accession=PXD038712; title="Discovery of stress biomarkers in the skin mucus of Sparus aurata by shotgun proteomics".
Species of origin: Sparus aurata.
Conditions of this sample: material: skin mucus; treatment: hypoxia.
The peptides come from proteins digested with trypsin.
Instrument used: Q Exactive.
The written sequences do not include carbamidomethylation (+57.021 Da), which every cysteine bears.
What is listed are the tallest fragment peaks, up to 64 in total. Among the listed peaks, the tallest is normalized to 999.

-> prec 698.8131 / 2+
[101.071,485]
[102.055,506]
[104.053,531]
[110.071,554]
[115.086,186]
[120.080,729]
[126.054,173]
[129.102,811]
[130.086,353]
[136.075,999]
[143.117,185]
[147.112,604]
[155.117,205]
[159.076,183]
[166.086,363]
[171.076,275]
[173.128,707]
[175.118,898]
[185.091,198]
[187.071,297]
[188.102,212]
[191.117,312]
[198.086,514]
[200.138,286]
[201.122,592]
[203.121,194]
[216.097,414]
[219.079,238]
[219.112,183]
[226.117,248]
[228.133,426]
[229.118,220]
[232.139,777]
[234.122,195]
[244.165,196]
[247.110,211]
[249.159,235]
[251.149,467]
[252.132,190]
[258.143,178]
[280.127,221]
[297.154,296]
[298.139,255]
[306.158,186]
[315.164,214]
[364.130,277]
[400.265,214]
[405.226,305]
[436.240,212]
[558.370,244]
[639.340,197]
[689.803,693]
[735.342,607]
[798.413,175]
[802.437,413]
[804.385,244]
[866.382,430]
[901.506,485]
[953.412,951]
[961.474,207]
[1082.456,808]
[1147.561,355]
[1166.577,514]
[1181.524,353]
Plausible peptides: {"QSVESMSQDVMR": 0.99}
Modifications: none
Monoisotopic mass: 1395.6122 Da
Bond coverage: 8 of 11
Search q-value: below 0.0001
Species: Sparus aurata
Neutral mass: 1395.612 Da
Peak annotations:
| m/z | ion |
|---|---|
| 953.412 | y8+ |
| 175.118 | y1+ |
| 1082.456 | y9+ |
| 689.803 | precursor-H2O++ |
| 735.342 | y6+ |
| 104.053 | imm M |
| 198.086 | b2-H2O+ |
| 102.055 | imm E |
| 101.071 | a1+ |
| 866.382 | y7+ |
| 216.097 | b2+ |
| 1181.524 | y10+ |
| 405.226 | y3+ |
| 297.154 | b3-H2O+ |
| 298.139 | b3-NH3+ |
| 315.164 | b3+ |
| 188.102 | a2+ |
| 306.158 | y2+ |